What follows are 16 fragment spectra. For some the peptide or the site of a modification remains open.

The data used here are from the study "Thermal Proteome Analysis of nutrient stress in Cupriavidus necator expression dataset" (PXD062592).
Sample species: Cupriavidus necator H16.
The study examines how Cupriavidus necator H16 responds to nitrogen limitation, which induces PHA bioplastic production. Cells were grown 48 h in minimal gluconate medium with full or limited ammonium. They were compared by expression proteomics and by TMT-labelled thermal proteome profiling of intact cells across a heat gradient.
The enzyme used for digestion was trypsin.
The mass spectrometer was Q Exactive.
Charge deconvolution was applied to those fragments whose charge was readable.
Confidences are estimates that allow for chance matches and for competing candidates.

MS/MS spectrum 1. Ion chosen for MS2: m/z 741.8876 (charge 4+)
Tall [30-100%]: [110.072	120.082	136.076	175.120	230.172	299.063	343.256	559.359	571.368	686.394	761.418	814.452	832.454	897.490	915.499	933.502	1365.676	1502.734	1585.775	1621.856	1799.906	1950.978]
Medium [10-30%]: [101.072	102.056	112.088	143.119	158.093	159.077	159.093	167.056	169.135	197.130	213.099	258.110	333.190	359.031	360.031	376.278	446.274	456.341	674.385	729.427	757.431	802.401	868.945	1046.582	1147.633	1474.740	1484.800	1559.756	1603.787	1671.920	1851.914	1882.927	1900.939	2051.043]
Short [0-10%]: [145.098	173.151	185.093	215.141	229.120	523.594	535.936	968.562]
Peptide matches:
- (tmt)-LLDDAGTVVDDHTLTTITASDLLASR and a sodium ion in place of a proton (+21.982 Da), position not fixed by the fragments 90%
Neutral mass: 2963.521 Da
Peaks accounted for: H immonium (110.072) | R-NH3 immonium (112.088) | y(1)-NH3 (158.093) | int GT (159.077) | y(1) (175.120) | int TL-H2O (197.130) | int TL (215.141) | int LD (229.120) | intact tag (230.172) | y(3) (333.190) | b(1) (343.256) | y(4) (446.274) | b(2) (456.341) | y(5) (559.359) | b(3) (571.368) | y(6) (674.385) | b(4) (686.394) | b(5) (757.431) | y(7) (761.418) | b(13)++ (802.401) | b(6) (814.452) | y(8) (832.454) | y(16)++ (868.945) | b(7)-H2O (897.490) | b(7) (915.499) | y(9) (933.502) | y(10) (1046.582) | y(11) (1147.633) | b(11) (1365.676) | a(12) (1474.740) | b(12) (1502.734) | b(13)-H2O (1585.775) | b(13) (1603.787) | b(15)-H2O (1799.906) | y(17) (1851.914) | b(16)-H2O (1900.939) | y(18) (1950.978)

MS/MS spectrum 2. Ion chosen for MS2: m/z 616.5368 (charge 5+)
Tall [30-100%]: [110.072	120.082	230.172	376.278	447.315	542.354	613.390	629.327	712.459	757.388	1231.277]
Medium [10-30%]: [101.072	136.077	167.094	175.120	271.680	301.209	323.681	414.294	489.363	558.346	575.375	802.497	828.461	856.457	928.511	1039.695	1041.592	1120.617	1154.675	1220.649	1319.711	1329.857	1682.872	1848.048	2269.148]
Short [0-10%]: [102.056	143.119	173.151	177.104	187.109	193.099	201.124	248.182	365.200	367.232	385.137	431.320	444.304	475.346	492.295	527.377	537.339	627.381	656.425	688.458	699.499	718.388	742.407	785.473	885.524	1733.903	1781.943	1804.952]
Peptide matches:
- (tmt)-ALQAVVGGSADVVSGAYEHTINLQAK(tmt) and a sodium ion in place of a proton (+21.982 Da), position not fixed by the fragments 40%
- none of these 60%
Neutral mass: 3077.648 Da
Peaks accounted for: Q immonium (101.072) | H immonium (110.072) | Y immonium (136.077) | intact tag (230.172) | b(1) (301.209) | y(1) (376.278) | b(2) (414.294) | y(2) (447.315) | b(3) (542.354) | y(3)-NH3 (558.346) | y(3) (575.375) | b(4) (613.390) | y(4) (688.458) | b(5) (712.459) | y(5)-NH3 (785.473) | y(5) (802.497) | y(13) (1682.872) | y(14) (1781.943)

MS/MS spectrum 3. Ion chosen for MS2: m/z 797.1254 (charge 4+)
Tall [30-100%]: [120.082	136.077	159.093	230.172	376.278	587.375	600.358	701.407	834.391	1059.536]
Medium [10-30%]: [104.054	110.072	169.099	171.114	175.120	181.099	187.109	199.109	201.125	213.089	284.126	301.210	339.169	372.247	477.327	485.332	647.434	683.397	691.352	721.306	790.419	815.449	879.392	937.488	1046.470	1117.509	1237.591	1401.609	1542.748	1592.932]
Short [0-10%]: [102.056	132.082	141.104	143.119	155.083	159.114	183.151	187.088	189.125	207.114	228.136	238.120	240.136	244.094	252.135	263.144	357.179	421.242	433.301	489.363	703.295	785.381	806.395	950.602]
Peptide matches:
- (tmt)-AALDTWGDISFNYTPTDTSDFAPTASVA and a sodium ion in place of a proton (+21.982 Da), position not fixed by the fragments 40%
- none of these 60%
Neutral mass: 3184.472 Da
Peaks accounted for: F immonium (120.082) | Y immonium (136.077) | W immonium (159.093) | y(2)-H2O (171.114) | y(2) (189.125) | intact tag (230.172) | b(1) (301.210) | int PTAS (357.179) | b(2) (372.247) | b(3) (485.332) | b(4) (600.358) | b(5)-H2O (683.397) | b(5) (701.407) | b(8) (1059.536)

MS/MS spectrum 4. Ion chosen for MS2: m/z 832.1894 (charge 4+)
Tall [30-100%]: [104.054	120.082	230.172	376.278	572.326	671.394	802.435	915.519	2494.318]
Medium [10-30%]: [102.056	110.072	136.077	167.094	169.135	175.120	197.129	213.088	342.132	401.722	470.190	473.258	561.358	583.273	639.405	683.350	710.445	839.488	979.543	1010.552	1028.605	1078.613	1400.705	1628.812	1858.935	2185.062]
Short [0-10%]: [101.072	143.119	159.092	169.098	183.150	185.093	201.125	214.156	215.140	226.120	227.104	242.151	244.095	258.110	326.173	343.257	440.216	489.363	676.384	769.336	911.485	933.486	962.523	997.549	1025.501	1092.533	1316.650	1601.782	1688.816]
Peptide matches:
- (tmt)-GSHTGELVFQDVEVPVENILGAEN(deam)GGAK(tmt) 90%
Molecular formula: C140[13C]8H235N35[15N]2O49; Matched intensity: 24%; Neutral mass: 3324.728 Da; Stretches of unproven order: G1-L7, F9-D11, V12-E13, V14-L20, G21-E23, G25-A27
Peaks accounted for: Q immonium (101.072) | E immonium (102.056) | H immonium (110.072) | F immonium (120.082) | intact tag (230.172) | b(5)-H2O++ (326.173) | y(1) (376.278) | y(4) (561.358) | y(5) (676.384) | b(7) (911.485) | y(8) (933.486) | b(8) (1010.552) | b(11) (1400.705) | b(13) (1628.812)

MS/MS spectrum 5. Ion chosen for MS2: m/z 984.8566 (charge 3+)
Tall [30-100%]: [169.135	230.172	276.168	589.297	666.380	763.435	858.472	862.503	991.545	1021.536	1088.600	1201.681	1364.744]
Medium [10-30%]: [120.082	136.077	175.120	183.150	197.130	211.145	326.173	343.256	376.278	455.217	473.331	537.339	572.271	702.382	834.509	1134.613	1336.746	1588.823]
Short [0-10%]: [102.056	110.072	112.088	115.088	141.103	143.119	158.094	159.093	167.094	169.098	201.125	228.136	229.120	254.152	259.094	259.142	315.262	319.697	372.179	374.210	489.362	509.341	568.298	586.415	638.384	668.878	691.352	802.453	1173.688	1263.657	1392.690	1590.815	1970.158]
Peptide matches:
- (tmt)-LH(cam)EPVEPLYPVEELYGVIPTDTR 75%
- none of these 25%
Neutral mass: 2951.548 Da
Peaks accounted for: E immonium (102.056) | H immonium (110.072) | R-NH3 immonium (112.088) | Y immonium (136.077) | y(1)-NH3 (158.094) | int PV-CO (169.135) | y(1) (175.120) | int PL-CO (183.150) | int PV (197.130) | int VE-CO (201.125) | int PL (211.145) | int VE (229.120) | intact tag (230.172) | int EE (259.094) | y(2)-NH3 (259.142) | y(2) (276.168) | a(1) (315.262) | int EPV (326.173) | b(1) (343.256) | int EEL (372.179) | int PLY (374.210) | int EPVE (455.217) | a(2) (509.341) | b(2) (537.339) | int PVEEL (568.298) | y(5)-NH3 (572.271) | y(5) (589.297) | a(3) (638.384) | b(3) (666.380) | y(6) (702.382) | b(4) (763.435) | a(5) (834.509) | y(8) (858.472) | b(5) (862.503) | b(6) (991.545) | y(9) (1021.536) | b(7) (1088.600) | y(10) (1134.613) | a(8) (1173.688) | b(8) (1201.681) | y(11) (1263.657) | a(9) (1336.746) | b(9) (1364.744) | y(14) (1588.823)

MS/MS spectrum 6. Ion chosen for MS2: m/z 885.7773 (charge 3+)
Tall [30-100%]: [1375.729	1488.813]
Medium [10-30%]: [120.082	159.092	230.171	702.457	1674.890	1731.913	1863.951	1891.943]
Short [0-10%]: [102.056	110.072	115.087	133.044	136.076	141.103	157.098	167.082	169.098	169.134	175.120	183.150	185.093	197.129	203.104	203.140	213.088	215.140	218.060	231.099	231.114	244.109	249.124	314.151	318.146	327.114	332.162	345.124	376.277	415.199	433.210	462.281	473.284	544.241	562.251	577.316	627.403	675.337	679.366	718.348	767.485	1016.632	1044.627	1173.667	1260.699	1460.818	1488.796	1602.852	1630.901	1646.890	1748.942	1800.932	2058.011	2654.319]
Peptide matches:
- (tmt)-K(tmt)DWGVESDLWGC(cam)PSFTELA 99%
Molecular formula: C115[13C]8H181N25[15N]2O36S; Matched intensity: 84%; Neutral mass: 2654.310 Da; Stretches of unproven order: K1-D2, W3-G4, P13-E17, L18-A19
Peaks accounted for: E immonium (102.056) | F immonium (120.082) | C(cam) immonium (133.044) | int GV (157.098) | W immonium (159.092) | int PS-H2O (167.082) | int PS (185.093) | int TE-CO (203.104) | y(2) (203.140) | int TE-H2O (213.088) | int GC(cam) (218.060) | intact tag (230.171) | int TE (231.099) | int FT-H2O (231.114) | int WG (244.109) | int FT (249.124) | int PSF-H2O (314.151) | int C(cam)PS-H2O (327.114) | int PSF (332.162) | int C(cam)PS (345.124) | int DLW (415.199) | int PSFT (433.210) | b(4)++ (473.284) | int PSFTE (562.251) | int PSFTEL (675.337) | b(8)-H2O++ (679.366) | b(2) (702.457) | a(5) (1016.632) | b(5) (1044.627) | b(6) (1173.667) | b(7) (1260.699) | b(8) (1375.729) | a(9) (1460.818) | b(9) (1488.813) | a(10) (1646.890) | b(10) (1674.890) | b(11) (1731.913) | a(12) (1863.951) | b(12) (1891.943) | b(14)-H2O (2058.011)

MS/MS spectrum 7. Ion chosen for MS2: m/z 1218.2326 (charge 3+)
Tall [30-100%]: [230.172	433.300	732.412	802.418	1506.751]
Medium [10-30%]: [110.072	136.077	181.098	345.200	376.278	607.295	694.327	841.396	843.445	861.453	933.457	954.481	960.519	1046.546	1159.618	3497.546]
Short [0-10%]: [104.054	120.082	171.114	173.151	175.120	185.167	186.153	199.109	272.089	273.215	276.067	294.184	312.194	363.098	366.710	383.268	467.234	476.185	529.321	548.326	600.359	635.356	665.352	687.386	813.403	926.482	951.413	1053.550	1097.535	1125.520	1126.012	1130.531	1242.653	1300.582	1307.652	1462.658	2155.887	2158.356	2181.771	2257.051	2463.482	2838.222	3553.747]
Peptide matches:
- (tmt)-DFDSFLVSFDNYYSTDAEENRELC(cam)EK(tmt) selected as M+1 65%
- (tmt)-DFDSFLVSFDN(deam)YYSTDAEENRELC(cam)EK(tmt) 10%
- (tmt)-DFDSFLVSFDNYYSTDAEEN(deam)RELC(cam)EK(tmt) 10%
The extra dalton could be deamidation or an isotope peak.
Neutral mass: 3651.676 Da (M+1 peak)
Peaks accounted for, assuming the first: F immonium (120.082) | Y immonium (136.077) | intact tag (230.172) | b(1) (345.200) | y(1) (376.278) | b(3) (607.295) | y(3) (665.352) | b(4) (694.327) | a(5) (813.403) | b(5) (841.396) | a(6) (926.482) | b(6) (954.481) | y(6)-NH3 (1046.546) | b(7) (1053.550) | y(16)++ (1125.520) | y(16)++ isotope (1126.012) | y(7)-H2O (1159.618) | y(10) (1506.751)

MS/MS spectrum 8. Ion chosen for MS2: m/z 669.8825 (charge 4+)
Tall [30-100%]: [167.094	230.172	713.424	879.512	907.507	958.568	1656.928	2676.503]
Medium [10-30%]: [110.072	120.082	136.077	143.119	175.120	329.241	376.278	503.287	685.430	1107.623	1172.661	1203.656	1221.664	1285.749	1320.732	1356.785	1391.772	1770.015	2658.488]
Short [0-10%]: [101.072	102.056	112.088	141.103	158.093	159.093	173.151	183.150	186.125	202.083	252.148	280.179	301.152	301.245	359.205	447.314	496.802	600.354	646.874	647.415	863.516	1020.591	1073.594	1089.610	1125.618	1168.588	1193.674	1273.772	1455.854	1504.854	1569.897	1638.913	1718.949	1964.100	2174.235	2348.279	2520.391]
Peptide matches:
- (tmt)-VAELATALVANSPNAVRESK(tmt)R plus a sodium ion in place of a proton (+21.982 Da), site not determined 35%
- none of these 65%
Neutral mass: 2675.501 Da
Peaks accounted for: E immonium (102.056) | R-NH3 immonium (112.088) | y(1)-NH3 (158.093) | y(1) (175.120) | intact tag (230.172) | a(1) (301.245) | b(1) (329.241) | a(7) (879.512) | b(7) (907.507) | b(8) (1020.591) | y(9) (1285.749) | b(12) (1391.772) | y(13)-H2O (1638.913) | y(13) (1656.928) | y(14) (1770.015) | y(20) (2348.279) | precursor (2676.503)

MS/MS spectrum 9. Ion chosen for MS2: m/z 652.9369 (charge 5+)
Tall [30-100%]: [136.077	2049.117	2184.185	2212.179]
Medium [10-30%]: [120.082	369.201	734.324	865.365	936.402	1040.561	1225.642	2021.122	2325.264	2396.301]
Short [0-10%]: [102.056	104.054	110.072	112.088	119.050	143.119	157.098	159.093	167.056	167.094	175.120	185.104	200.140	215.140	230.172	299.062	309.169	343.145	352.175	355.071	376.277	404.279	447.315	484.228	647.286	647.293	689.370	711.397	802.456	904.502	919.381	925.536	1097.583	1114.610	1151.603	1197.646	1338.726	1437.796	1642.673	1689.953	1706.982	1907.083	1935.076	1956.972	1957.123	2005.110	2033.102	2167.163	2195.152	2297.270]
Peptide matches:
- (tmt)-DRPVVEDGQIVIRPMNYLAMSYDH(cam)R 90%
Molecular formula: C139[13C]4H227N40[15N]O42S2; Matched intensity: 86%; Neutral mass: 3259.648 Da; Stretches of unproven order: D1-E6, I12-R13, P14-M15
Peaks accounted for: E immonium (102.056) | M immonium (104.054) | H immonium (110.072) | R-NH3 immonium (112.088) | Y immonium (136.077) | y(1) (175.120) | y(2)++ (185.104) | intact tag (230.172) | int PMN (343.145) | y(2)-NH3 (352.175) | y(2) (369.201) | y(3) (484.228) | y(4) (647.286) | y(5) (734.324) | y(6) (865.365) | y(7)-NH3 (919.381) | b(6) (925.536) | y(7) (936.402) | b(7) (1040.561) | b(8) (1097.583) | a(9) (1197.646) | b(9) (1225.642) | b(10) (1338.726) | b(11) (1437.796) | b(13)-NH3 (1689.953) | b(13) (1706.982) | a(15) (1907.083) | b(15) (1935.076) | a(16) (2021.122) | b(16) (2049.117) | a(17) (2184.185) | b(17)-NH3 (2195.152) | b(17) (2212.179) | a(18) (2297.270) | b(18) (2325.264) | b(19) (2396.301)

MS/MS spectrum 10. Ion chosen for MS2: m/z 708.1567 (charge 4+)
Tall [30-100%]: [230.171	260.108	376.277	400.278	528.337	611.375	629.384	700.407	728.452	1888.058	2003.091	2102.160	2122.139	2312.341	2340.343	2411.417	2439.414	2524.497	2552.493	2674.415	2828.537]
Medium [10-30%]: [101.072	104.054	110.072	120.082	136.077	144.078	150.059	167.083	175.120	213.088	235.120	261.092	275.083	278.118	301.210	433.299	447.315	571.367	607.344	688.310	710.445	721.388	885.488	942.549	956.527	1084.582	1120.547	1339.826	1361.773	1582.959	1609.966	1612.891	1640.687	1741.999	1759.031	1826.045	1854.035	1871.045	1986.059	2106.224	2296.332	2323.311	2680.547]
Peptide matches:
- (tmt)-AVQTVVDEGLARPTLIGRPHVIQM 99%
Molecular formula: C122[13C]4H214N35[15N]O35S; Matched intensity: 68%; Neutral mass: 2828.598 Da; Stretches of unproven order: G9-R12, P13-R18, P19-H20
Peaks accounted for: Q immonium (101.072) | M immonium (104.054) | H immonium (110.072) | y(1) (150.059) | intact tag (230.171) | int PH (235.120) | y(2)-H2O (260.108) | y(2)-NH3 (261.092) | y(2) (278.118) | b(1) (301.210) | b(2) (400.278) | b(3) (528.337) | b(4)-H2O (611.375) | b(4) (629.384) | b(5)-H2O (710.445) | b(5) (728.452) | b(7) (942.549) | y(12) (1361.773) | y(16)-NH3 (1741.999) | y(16) (1759.031) | y(17)-NH3 (1871.045) | y(17) (1888.058) | y(18)-NH3 (1986.059) | y(18) (2003.091) | y(19) (2102.160) | b(18) (2106.224) | a(20) (2312.341) | b(20)-NH3 (2323.311) | b(20) (2340.343) | a(21) (2411.417) | b(21) (2439.414) | a(22) (2524.497) | b(22) (2552.493) | b(23) (2680.547)

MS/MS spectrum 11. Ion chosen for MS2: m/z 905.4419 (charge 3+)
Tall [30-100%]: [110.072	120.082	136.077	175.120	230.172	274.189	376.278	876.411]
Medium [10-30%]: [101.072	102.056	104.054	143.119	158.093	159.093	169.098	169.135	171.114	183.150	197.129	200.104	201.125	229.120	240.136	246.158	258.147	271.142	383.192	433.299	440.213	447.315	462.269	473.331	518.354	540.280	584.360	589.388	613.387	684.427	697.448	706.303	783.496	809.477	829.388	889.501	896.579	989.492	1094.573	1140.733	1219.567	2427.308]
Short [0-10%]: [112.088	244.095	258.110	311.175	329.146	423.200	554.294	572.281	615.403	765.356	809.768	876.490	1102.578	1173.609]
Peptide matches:
- AQAMQEAVPVGEGAMAAILGLSDDDVR 90%
Molecular formula: C113H188N32O41S2; Matched intensity: 34%; Neutral mass: 2713.304 Da; Stretches of unproven order: A1-Q2, M4-V8, P9-A16, G20-L21, S22-D25
Peaks accounted for: Q immonium (101.072) | E immonium (102.056) | M immonium (104.054) | R-NH3 immonium (112.088) | y(1)-NH3 (158.093) | y(1) (175.120) | b(2) (200.104) | int GLS-H2O (240.136) | int GEG (244.095) | int EGA (258.110) | int GLS (258.147) | b(3) (271.142) | y(2) (274.189) | int QEA (329.146) | int PVGE (383.192) | int PVGEG (440.213) | y(6) (706.303) | b(8) (829.388) | y(8) (876.411) | y(9) (989.492) | y(10) (1102.578) | y(11) (1173.609)

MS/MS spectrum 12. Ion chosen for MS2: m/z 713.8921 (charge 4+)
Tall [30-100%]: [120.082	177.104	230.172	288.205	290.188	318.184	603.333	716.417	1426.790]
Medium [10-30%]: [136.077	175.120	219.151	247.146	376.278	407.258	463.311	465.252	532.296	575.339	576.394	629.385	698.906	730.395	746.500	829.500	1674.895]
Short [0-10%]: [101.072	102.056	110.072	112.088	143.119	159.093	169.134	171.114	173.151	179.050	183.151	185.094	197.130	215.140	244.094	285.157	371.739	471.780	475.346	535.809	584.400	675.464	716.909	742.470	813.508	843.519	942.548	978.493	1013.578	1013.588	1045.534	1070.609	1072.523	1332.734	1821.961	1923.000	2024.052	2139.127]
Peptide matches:
- (tmt)-STNAILTTFNEVNMK(tmt)PVMDLR 99%
Molecular formula: C119[13C]8H212N30[15N]2O37S2; Matched intensity: 43%; Neutral mass: 2851.539 Da; Stretches of unproven order: S1-N3, N10-V12, N13-K15, P16-D19
Peaks accounted for: E immonium (102.056) | R-NH3 immonium (112.088) | F immonium (120.082) | y(1) (175.120) | intact tag (230.172) | y(2) (288.205) | b(3) (532.296) | a(4) (575.339) | b(4) (603.333) | b(5) (716.417) | y(6) (730.395) | b(6) (829.500) | b(8)-H2O (1013.578) | y(9) (1332.734) | precursor++ (1426.790) | y(12) (1674.895) | y(13) (1821.961) | y(14) (1923.000) | y(15) (2024.052)

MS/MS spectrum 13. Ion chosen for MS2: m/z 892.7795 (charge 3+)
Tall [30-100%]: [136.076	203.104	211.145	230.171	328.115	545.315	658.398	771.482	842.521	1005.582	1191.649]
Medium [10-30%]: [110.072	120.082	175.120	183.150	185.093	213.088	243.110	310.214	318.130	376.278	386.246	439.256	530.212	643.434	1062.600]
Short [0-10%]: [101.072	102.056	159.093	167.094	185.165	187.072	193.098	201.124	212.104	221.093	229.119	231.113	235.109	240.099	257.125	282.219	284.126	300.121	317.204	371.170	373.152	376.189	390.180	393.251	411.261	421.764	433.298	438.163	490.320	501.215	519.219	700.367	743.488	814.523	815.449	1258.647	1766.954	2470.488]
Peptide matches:
- (tmt)-SIDILAYGEPLVEFNQQPDDPS 99%
Molecular formula: C117[13C]4H183N26[15N]O41; Matched intensity: 84%; Neutral mass: 2675.317 Da; Stretches of unproven order: I2-D3, P10-Q17, P18-D19, P21-S22
Peaks accounted for: Q immonium (101.072) | E immonium (102.056) | F immonium (120.082) | Y immonium (136.076) | int PL-CO (183.150) | y(2)-H2O (185.093) | int GE (187.072) | int YG-CO (193.098) | int ID-CO (201.124) | y(2) (203.104) | int PL (211.145) | int PD (213.088) | int YG (221.093) | int ID (229.119) | intact tag (230.171) | int AY (235.109) | int NQ (243.110) | int QQ (257.125) | int GEP (284.126) | y(3)-H2O (300.121) | int PLV (310.214) | b(1) (317.204) | y(3) (318.130) | int PDD (328.115) | int NQQ (371.170) | int VEF (376.189) | int FNQ (390.180) | int EPLV (439.256) | int EFNQ (519.219) | y(5) (530.212) | b(3) (545.315) | b(4) (658.398) | int PLVEFN (700.367) | a(5) (743.488) | b(5) (771.482) | a(6) (814.523) | b(6) (842.521) | b(7) (1005.582) | b(8) (1062.600) | b(9) (1191.649)

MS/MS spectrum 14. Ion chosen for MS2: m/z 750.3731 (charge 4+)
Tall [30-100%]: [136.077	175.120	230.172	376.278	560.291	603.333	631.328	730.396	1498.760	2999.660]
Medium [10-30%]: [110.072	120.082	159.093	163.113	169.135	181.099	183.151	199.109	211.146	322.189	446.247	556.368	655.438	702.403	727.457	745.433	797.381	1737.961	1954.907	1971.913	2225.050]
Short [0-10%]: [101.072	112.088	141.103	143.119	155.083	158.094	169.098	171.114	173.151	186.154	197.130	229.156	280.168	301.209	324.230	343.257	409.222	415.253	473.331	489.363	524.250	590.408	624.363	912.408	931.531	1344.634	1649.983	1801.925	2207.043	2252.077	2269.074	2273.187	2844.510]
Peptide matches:
- (tmt)-TDNAVPTVPLLINGEWVDSSATEFR with a calcium ion in place of two protons (+37.947 Da) (unlocalised) 40%
- none of these 60%
Neutral mass: 2997.463 Da
Peaks accounted for: R-NH3 immonium (112.088) | F immonium (120.082) | y(1)-NH3 (158.094) | W immonium (159.093) | y(1) (175.120) | intact tag (230.172) | y(2) (322.189) | int PLL (324.230) | b(2) (446.247) | b(3) (560.291) | a(4) (603.333) | b(4) (631.328) | a(5) (702.403) | b(5) (730.396) | y(7) (797.381) | y(8) (912.408) | b(15) (1801.925) | y(17)-NH3 (1954.907) | y(17) (1971.913) | y(20)-NH3 (2252.077) | y(20) (2269.074)

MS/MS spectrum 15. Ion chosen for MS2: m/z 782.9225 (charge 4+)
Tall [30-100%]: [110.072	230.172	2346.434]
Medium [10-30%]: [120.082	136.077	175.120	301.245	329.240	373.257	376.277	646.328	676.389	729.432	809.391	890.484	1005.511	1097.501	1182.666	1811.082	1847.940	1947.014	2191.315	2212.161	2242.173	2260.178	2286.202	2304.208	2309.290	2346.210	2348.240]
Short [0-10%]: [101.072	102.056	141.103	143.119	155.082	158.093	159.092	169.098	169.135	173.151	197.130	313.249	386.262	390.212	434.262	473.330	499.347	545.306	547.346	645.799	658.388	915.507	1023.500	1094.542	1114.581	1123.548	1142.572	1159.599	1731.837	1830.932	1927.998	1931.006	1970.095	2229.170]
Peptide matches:
- (tmt)-GFIEVDDH(ox)C(cam)ATK(tmt)VPGLWAIGDVVR 60%
- (tmt)-GFIEVDDHC(cam)ATK(tmt)VP(ox)GLWAIGDVVR 5%
- none of these 35%
The site of the modification is ambiguous.
Neutral mass: 3127.661 Da
Peaks accounted for, assuming the first: E immonium (102.056) | H immonium (110.072) | F immonium (120.082) | y(1)-NH3 (158.093) | W immonium (159.092) | y(1) (175.120) | intact tag (230.172) | y(3) (373.257) | b(2) (434.262) | y(5) (545.306) | b(3) (547.346) | y(6) (658.388) | b(4) (676.389) | y(7) (729.432) | b(6) (890.484) | y(8) (915.507) | b(7) (1005.511) | y(11) (1182.666) | y(15) (1811.082) | b(12)-NH3 (1830.932) | b(12) (1847.940) | b(13) (1947.014)

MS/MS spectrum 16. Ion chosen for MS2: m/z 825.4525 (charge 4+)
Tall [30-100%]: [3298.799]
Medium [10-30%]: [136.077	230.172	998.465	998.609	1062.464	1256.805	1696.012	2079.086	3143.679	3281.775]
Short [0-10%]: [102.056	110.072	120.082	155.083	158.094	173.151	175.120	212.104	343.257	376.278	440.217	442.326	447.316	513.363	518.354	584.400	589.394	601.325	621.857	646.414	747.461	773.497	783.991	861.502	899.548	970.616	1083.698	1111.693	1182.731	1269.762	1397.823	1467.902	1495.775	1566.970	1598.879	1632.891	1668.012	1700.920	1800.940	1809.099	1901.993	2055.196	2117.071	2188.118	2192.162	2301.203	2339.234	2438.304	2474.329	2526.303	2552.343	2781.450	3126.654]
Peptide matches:
- (tmt)-GEK(tmt)PGAIASQTSDNLELFVNTGAAAK(tmt) + a sodium ion in place of a proton (+21.982 Da) (site open) 90%
Neutral mass: 3297.781 Da
Peaks accounted for: E immonium (102.056) | F immonium (120.082) | intact tag (230.172) | y(1) (376.278) | y(2) (447.316) | y(3) (518.354) | y(4) (589.394) | y(5) (646.414) | y(6) (747.461) | b(3) (773.497) | y(7) (861.502) | a(6) (970.616) | b(6) (998.609) | a(7) (1083.698) | b(7) (1111.693) | b(8) (1182.731) | b(9) (1269.762) | b(10) (1397.823) | y(13) (1598.879) | b(13) (1700.920) | y(15) (1800.940) | y(16) (1901.993) | b(16) (2079.086) | y(18) (2117.071) | y(19) (2188.118) | b(17) (2192.162) | y(20) (2301.203) | b(18) (2339.234) | b(19) (2438.304) | y(23) (2526.303) | b(20) (2552.343) | b(23) (2781.450) | precursor (3298.799)